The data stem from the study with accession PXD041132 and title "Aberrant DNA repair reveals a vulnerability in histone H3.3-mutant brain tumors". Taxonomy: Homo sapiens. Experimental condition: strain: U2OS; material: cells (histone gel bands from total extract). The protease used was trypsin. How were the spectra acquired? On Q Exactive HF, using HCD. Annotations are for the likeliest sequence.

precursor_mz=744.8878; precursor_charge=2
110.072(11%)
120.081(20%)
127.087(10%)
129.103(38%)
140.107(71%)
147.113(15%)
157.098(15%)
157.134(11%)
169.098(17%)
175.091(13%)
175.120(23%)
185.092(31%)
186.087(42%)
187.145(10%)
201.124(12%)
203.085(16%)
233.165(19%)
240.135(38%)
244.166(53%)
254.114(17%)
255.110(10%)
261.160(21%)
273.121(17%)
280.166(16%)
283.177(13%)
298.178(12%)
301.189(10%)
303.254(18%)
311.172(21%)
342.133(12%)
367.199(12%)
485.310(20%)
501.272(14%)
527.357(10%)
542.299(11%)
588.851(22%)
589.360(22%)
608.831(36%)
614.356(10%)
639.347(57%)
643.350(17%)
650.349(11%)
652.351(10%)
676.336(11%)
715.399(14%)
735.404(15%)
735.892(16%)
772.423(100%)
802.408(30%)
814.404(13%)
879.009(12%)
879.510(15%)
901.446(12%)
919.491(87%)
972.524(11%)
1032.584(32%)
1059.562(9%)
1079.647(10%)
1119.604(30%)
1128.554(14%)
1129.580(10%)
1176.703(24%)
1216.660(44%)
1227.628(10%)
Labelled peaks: 147.113 y1+ +K; 244.166 y2+ +P; 485.310 y4+ +GK[Propionyl]; 614.356 y5+ +E; 715.399 y6+ +T; 772.423 y7+ +G; 919.491 y8+ +F; 1032.584 y9+ +L; 1119.604 y10+ +S; 1216.660 y11+ +P; 608.831 y11++; 652.351 y12++ +S; 186.087 b2+ +AN; 273.121 b3+ +S; 129.103 y1-H2O+; 643.350 y12-H2O++; 255.110 b3-H2O+; 735.892 p-H2O++; 157.098 internal SP-CO; 185.092 internal SP; 201.124 internal SL; 233.165 internal LF-CO; 261.160 internal LF; 280.166 internal PSL-H2O; 298.178 internal PSL; 120.081 imm F
Rank 1: ANSPSLFGTEGK[Propionyl]PK
Probability: 0.90
PTMs: propionylation on K12
Theoretical neutral mass: 1487.7620 Da
Matched intensity: 52%
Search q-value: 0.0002
Species: Homo sapiens
Observed mass: 1487.761 Da
Order not fixed by the main ion series: A1-N2, G11-K12